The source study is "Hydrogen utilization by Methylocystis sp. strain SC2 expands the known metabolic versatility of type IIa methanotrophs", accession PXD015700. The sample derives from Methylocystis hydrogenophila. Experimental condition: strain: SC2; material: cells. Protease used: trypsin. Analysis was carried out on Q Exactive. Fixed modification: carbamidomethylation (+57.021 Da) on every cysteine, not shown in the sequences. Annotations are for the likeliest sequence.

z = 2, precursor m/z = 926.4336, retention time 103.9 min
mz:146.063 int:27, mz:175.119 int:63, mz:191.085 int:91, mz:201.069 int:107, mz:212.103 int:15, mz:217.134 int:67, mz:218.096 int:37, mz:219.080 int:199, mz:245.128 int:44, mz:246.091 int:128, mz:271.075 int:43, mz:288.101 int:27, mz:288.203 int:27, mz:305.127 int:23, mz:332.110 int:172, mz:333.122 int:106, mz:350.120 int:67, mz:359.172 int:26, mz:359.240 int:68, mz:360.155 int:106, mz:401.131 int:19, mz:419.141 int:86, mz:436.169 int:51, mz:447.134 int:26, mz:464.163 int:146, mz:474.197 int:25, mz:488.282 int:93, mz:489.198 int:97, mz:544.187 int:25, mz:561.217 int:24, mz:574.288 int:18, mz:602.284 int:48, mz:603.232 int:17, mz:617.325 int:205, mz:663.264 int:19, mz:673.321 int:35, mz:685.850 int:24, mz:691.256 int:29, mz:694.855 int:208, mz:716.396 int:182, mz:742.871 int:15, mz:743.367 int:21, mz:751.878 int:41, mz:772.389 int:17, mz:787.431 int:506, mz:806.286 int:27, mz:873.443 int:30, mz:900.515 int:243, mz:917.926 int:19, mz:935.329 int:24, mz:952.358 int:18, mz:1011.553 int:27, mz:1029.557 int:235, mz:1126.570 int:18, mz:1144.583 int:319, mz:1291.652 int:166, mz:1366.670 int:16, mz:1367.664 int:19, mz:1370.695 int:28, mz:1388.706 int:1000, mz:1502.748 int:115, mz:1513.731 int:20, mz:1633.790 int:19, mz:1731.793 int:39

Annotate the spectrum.
y1 +R 175.12
y2 +L 288.20
y3 +A 359.24
y4 +E 488.28
y5 +E 617.33
y6 +V 716.40
y7 +A 787.43
y8 +I 900.52
y9 +E 1029.56
y10 +D 1144.58
y11 +F 1291.65
y12 +P 1388.71
y12^2+ 694.86
y13 +N 1502.75
y13^2+ 751.88
y14 +M 1633.79
b2 +MS 219.08
b3 +M 350.12
b4 +N 464.16
b5 +P 561.22
b8 +FDE 952.36
y9-H2O 1011.55
y10-H2O 1126.57
y12-H2O 1370.70
y12-H2O^2+ 685.85
y13-H2O^2+ 742.87
y13-NH3^2+ 743.37
b2-H2O 201.07
b3-H2O 332.11
b4-NH3 447.13
b5-NH3 544.19
b6-NH3 691.26
b7-NH3 806.29
b8-NH3 935.33
a2 191.09
a4 436.17
parent-NH3^2+ 917.93
int(NP) 212.10
int(PF-CO) 217.13
int(MN-CO) 218.10
int(PF) 245.13
int(MN) 246.09
int(SMN) 333.12
int(NPF) 359.17
int(PFD) 360.16
int(NPFD) 474.20
int(PFDE) 489.20
int(PFDEI) 602.28
int(PFDEIA) 673.32

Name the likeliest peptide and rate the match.
1. MSMNPFDEIAVEEALR (0.99)

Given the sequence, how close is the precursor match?
Theoretical m/z = 926.4344, thus error = -0.9 ppm.

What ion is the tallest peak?
The peak at m/z 1388.706 is assigned to y12, which represents the last 12 residues (PFDEIAVEEALR), charge 1+.

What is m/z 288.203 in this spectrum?
m/z 288.203 is identified as y2, representing the last 2 residues (LR), charge 1+.